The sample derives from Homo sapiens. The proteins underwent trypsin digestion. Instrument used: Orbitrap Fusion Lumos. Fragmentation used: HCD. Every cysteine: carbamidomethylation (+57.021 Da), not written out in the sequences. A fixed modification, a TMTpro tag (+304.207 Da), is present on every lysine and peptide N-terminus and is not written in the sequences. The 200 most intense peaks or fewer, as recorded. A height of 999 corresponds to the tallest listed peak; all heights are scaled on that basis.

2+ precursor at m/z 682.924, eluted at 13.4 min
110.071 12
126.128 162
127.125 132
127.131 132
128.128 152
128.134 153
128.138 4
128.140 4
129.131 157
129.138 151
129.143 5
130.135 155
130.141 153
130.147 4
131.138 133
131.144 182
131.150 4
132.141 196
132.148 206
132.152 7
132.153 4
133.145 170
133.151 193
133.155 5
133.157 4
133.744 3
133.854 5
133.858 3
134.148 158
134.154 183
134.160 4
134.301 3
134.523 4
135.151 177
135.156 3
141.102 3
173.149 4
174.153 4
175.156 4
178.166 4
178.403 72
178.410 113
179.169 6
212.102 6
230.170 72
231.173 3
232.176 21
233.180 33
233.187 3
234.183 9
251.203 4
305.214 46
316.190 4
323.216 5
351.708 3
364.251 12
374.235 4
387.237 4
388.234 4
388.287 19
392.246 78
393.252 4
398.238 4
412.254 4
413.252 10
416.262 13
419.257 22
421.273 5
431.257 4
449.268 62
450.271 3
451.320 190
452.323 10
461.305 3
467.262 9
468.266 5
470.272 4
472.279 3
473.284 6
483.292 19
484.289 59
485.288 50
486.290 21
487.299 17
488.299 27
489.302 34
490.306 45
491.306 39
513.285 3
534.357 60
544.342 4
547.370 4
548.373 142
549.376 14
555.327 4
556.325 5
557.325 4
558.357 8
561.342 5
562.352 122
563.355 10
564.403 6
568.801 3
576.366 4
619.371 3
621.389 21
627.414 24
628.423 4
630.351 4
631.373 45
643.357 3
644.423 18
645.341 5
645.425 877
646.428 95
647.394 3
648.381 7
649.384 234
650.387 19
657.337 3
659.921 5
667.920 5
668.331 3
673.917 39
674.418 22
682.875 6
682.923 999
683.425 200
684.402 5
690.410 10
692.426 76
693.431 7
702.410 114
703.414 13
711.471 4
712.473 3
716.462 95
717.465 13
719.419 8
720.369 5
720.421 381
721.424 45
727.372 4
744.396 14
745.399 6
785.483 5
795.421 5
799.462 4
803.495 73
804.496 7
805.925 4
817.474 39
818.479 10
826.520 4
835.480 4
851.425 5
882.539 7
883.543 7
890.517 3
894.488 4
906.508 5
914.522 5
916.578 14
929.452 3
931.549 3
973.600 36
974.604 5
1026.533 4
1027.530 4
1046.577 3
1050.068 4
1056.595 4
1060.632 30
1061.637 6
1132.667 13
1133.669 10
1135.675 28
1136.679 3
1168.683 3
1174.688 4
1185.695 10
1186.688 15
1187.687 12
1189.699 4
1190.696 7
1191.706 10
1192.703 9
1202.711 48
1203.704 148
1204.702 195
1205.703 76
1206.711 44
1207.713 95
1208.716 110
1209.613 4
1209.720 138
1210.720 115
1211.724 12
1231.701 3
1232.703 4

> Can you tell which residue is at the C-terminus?
Lysine, K.

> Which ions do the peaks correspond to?
m/z 126.128: reporter ion
m/z 127.125: reporter ion
m/z 127.131: reporter ion
m/z 128.128: reporter ion
m/z 128.134: reporter ion
m/z 128.138: reporter ion
m/z 128.140: reporter ion
m/z 129.131: reporter ion
m/z 129.138: reporter ion
m/z 129.143: reporter ion
m/z 130.135: reporter ion
m/z 130.141: reporter ion
m/z 130.147: reporter ion
m/z 131.138: reporter ion
m/z 131.144: reporter ion
m/z 131.150: reporter ion
m/z 132.141: reporter ion
m/z 132.148: reporter ion
m/z 132.152: reporter ion
m/z 132.153: reporter ion
m/z 133.145: reporter ion
m/z 133.151: reporter ion
m/z 133.155: reporter ion
m/z 133.157: reporter ion
m/z 134.148: reporter ion
m/z 134.154: reporter ion
m/z 134.160: reporter ion
m/z 135.151: reporter ion
m/z 135.156: reporter ion
m/z 305.214: intact tag
m/z 364.251: a1
m/z 392.246: b1
m/z 393.252: b1 isotope
m/z 421.273: a2
m/z 431.257: b2-H2O
m/z 449.268: b2
m/z 450.271: b2 isotope
m/z 451.320: y1
m/z 452.323: y1 isotope
m/z 487.299: y7++
m/z 534.357: a3
m/z 544.342: b3-H2O
m/z 548.373: y2
m/z 549.376: y2 isotope
m/z 562.352: b3
m/z 563.355: b3 isotope
m/z 621.389: a4
m/z 627.414: y3-H2O
m/z 628.423: y3-H2O isotope
m/z 631.373: b4-H2O
m/z 645.425: y3
m/z 646.428: y3 isotope
m/z 649.384: b4
m/z 650.387: b4 isotope
m/z 673.917: precursor-H2O++
m/z 674.418: precursor-H2O++ isotope
m/z 682.923: precursor++
m/z 683.425: precursor++ isotope
m/z 692.426: a5
m/z 693.431: a5 isotope
m/z 702.410: b5-H2O
m/z 703.414: b5-H2O isotope
m/z 716.462: y4
m/z 717.465: y4 isotope
m/z 720.421: b5
m/z 721.424: b5 isotope
m/z 785.483: y5-H2O
m/z 799.462: b6-H2O
m/z 803.495: y5
m/z 804.496: y5 isotope
m/z 817.474: b6
m/z 818.479: b6 isotope
m/z 914.522: b7
m/z 916.578: y6
m/z 973.600: y7
m/z 974.604: y7 isotope

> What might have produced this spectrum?
SGLSAPPK (confidence 99%)